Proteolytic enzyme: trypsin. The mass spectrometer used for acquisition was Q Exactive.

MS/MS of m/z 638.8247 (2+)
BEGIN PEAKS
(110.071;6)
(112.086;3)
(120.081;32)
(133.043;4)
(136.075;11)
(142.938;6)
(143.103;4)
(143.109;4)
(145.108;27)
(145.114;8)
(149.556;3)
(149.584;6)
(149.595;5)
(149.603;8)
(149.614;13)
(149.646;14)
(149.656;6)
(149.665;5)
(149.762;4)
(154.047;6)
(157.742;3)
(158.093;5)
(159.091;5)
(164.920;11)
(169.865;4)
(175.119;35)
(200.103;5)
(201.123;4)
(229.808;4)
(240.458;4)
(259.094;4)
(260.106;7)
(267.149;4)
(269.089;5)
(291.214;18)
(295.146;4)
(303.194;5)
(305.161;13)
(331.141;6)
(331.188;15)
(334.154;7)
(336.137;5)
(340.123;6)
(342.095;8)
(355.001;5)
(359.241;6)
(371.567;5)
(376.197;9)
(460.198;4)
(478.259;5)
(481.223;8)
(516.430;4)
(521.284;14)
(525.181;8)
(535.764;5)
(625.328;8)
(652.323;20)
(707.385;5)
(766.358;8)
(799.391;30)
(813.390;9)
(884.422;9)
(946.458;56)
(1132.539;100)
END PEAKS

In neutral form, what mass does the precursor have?
(m/z − 1.00728) × 2 = 1275.635 Da.

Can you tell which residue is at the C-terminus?
R (arginine).

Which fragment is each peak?
y1 at 175.119, y5 at 521.284, y6 at 652.323, y7 at 799.391, y8 at 946.458, b1 at 331.188, b2 at 478.259, b3 at 625.328, b5 at 813.390, b6 at 884.422, y1-NH3 at 158.093, y2-NH3 at 305.161, y3-NH3 at 376.197, a1 at 303.194, internal-GAA at 200.103, internal-MGA at 260.106, internal-MGAA at 331.141, internal-FMG at 336.137, immonium R-NH3 at 112.086, immonium F at 120.081, immonium W at 159.091, cleaved tag at 145.108

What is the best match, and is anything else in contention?
(itraq4)-WFFMGAAFR (confidence 0.99)

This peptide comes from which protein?
Alpha-1-acid glycoprotein 1 (Orm1, Q60590), residues 44 to 52.

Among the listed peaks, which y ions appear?
y1, y5, y6, y7 and y8.

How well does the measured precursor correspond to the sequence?
With a calculated m/z of 638.8245, the error comes to +0.3 ppm.